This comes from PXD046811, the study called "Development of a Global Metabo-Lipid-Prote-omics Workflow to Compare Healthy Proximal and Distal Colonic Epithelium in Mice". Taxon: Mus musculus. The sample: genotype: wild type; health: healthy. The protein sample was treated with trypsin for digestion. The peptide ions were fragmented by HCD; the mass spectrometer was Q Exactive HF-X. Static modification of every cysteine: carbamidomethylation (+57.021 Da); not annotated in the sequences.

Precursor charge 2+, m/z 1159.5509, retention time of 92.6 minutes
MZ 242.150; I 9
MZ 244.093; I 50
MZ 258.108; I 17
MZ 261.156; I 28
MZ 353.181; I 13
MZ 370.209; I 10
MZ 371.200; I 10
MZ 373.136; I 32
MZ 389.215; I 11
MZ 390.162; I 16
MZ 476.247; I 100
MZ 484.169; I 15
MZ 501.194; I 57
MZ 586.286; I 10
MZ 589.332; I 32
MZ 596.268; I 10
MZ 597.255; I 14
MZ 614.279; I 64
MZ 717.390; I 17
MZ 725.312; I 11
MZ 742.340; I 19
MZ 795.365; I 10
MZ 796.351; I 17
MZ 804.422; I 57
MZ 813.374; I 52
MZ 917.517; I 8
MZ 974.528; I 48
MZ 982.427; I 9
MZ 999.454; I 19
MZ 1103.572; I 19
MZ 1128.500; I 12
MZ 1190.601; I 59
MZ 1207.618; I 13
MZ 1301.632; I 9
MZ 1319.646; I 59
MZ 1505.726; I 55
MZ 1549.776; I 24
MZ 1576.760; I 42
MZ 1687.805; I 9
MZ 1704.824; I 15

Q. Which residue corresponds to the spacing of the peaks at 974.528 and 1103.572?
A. Observed 129.044, residue mass 129.043, matched to glutamate (E).

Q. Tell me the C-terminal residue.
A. Lysine (K)

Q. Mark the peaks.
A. 261.16 [y2 +NK], 389.22 [y3 +Q], 476.25 [y4 +S], 589.33 [y5 +I], 717.39 [y6 +Q], 804.42 [y7 +S], 974.53 [y9 +GL], 1103.57 [y10 +E], 1190.60 [y11 +S], 1319.65 [y12 +E], 1505.73 [y13 +W], 1576.76 [y14 +A], 1704.82 [y15 +Q], 244.09 [b2 +DQ], 373.14 [b3 +E], 501.19 [b4 +Q], 614.28 [b5 +L], 742.34 [b6 +Q], 813.37 [b7 +A], 999.45 [b8 +W], 1128.50 [b9 +E], 1301.63 [y12-H2O], 1687.81 [y15-NH3], 484.17 [b4-NH3], 596.27 [b5-H2O], 597.26 [b5-NH3], 725.31 [b6-NH3], 795.37 [b7-H2O], 796.35 [b7-NH3], 982.43 [b8-NH3], 586.29 [a5], 242.15 [internal-QL], 258.11 [internal-QE], 370.21 [internal-QLQ]

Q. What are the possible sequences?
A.
1. DQEQLQAWESEGLSQISQNK | 99%

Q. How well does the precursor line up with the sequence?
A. Against the calculated m/z of 1159.5484, the error is +2.2 ppm.

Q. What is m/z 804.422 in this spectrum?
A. The identity of the m/z 804.422 peak is y7: the last 7 residues (SQISQNK), charge 1+.

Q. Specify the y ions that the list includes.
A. y2, y3, y4, y5, y6, y7, y9, y10, y11, y12, y13, y14 and y15.

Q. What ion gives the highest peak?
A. Peak at m/z 476.247, assigned y4: the last 4 residues (SQNK), charge 1+.